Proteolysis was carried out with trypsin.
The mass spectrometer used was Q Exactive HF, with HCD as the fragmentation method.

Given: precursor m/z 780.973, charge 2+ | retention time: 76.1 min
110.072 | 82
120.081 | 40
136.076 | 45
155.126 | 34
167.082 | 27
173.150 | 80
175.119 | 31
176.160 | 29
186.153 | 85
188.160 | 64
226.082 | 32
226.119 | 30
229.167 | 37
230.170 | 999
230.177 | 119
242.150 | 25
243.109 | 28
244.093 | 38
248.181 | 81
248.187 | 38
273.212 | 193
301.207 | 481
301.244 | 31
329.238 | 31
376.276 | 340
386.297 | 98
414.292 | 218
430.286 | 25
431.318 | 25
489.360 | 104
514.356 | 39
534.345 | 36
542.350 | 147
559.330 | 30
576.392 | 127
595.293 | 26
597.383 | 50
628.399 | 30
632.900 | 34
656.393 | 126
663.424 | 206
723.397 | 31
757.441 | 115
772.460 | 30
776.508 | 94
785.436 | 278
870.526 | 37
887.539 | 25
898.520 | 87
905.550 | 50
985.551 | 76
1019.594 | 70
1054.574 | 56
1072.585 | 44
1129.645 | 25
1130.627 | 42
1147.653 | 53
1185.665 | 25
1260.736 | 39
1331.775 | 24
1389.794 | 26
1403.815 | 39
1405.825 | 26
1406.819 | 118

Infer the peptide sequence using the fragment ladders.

Given a precursor m/z of 780.973 and a charge of 2+, the neutral mass equals 1559.931 Da.

y series (read from the C-terminus; start 19.018, water plus a proton):
y1 376.276: +357.258 = K(+229.16)
y2 489.360: +113.084 = L/I
y3 576.392: +87.032 = S
y4 663.424: +87.032 = S
y5 776.508: +113.084 = L/I
y6 905.550: +129.042 = E
y7 1019.594: +114.044 = N
y8 1147.653: +128.059 = Q
y9 1260.736: +113.083 = L/I
Gap from the last y ion to MH+: 300.20 = A with the terminal +229.16

For the b series, read from the N-terminus and start from a proton (1.007):
b1 301.207: +300.200 = A with the terminal +229.16
b2 414.292: +113.085 = L/I
b3 542.350: +128.058 = Q
b4 656.393: +114.043 = N
b5 785.436: +129.043 = E
b6 898.520: +113.084 = L/I
b7 985.551: +87.031 = S
b8 1072.585: +87.034 = S
b9 1185.665: +113.080 = L/I
Whole peptide (MH+, less water) minus the last b ion: 357.26 = K(+229.16)

The spectrum matches (tmt)-AIQNEISSLK(tmt), whose calculated mass is 1559.929 Da. Caveat: nothing in these steps tells L from I.

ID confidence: near certain, 99%
Peak identities: int. NE-18 (226.082), whole tag (230.170), int. IQ (242.150), int. QN (243.109), int. NE (244.093), a1 (273.212), b1 (301.207), y1 (376.276), a2 (386.297), b2 (414.292), y2 (489.360), a3 (514.356), b3 (542.350), y3 (576.392), a4 (628.399), b4 (656.393), y4 (663.424), a5 (757.441), precursor-17^2 (772.460), y5 (776.508), b5 (785.436), a6 (870.526), y6-18 (887.539), b6 (898.520), y6 (905.550), b7 (985.551), y7 (1019.594), b8-18 (1054.574), b8 (1072.585), y8-18 (1129.645), y8-17 (1130.627), y8 (1147.653), b9 (1185.665), y9 (1260.736)